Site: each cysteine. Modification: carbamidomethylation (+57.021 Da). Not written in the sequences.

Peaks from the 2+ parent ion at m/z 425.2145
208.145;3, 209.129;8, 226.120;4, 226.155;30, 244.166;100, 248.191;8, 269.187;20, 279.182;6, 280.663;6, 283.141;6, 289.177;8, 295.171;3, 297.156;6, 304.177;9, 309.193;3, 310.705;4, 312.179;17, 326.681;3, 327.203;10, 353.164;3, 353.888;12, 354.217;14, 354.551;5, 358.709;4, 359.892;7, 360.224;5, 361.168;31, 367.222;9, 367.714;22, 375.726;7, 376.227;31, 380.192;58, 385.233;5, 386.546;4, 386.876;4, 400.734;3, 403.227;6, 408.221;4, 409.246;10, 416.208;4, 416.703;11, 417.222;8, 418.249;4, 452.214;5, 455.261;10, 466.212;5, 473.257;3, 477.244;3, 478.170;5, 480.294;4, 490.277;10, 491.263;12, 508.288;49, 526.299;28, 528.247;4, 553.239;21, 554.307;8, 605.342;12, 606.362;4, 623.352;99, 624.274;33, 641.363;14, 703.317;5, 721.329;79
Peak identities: {"y2 +PK": 244.166, "y5 +GAT[Phospho]": 553.239, "y6 +A": 624.274, "y7 +P": 721.329, "y7 2+": 361.168, "b2 +KP": 226.155, "b4 +AG": 354.217, "b7 +AT[Phospho]P": 703.317, "y3-H3PO4": 327.203, "y5-H3PO4": 455.261, "y6-H3PO4": 526.299, "y7-H3PO4": 623.352, "y7-H3PO4 2+": 312.179, "b2-H2O": 208.145, "b2-NH3": 209.129, "b3-H2O": 279.182, "b5-NH3": 408.221, "b6-H3PO4": 508.288, "b7-H3PO4": 605.342, "precursor-H3PO4 2+": 376.227, "precursor-H2O 2+": 416.208, "precursor-NH3 2+": 416.703, "internal PAG": 226.120, "internal PAGA": 297.156, "internal PAGAT[Phospho]": 478.170}
Call: KPAGAT[Phospho]PK (confidence 0.99)
Elemental formula: C34H61N10O13P
Theoretical neutral mass: 848.4157 Da
Precursor mass error: -1.5 ppm
Bond coverage: 6 of 7
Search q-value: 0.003

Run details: In terms of species, the sample is from Homo sapiens. Sample details: strain: Jurkat (CD22BBz CAR clone) co-incubated with NALM6; material: cells; time: 15 min co-incubation; extract: phosphopeptides (TiO2 and Fe-NTA enrichment); fraction: high pH fraction 6. Protease used: trypsin. How were the spectra acquired? On Q Exactive HF-X, using HCD.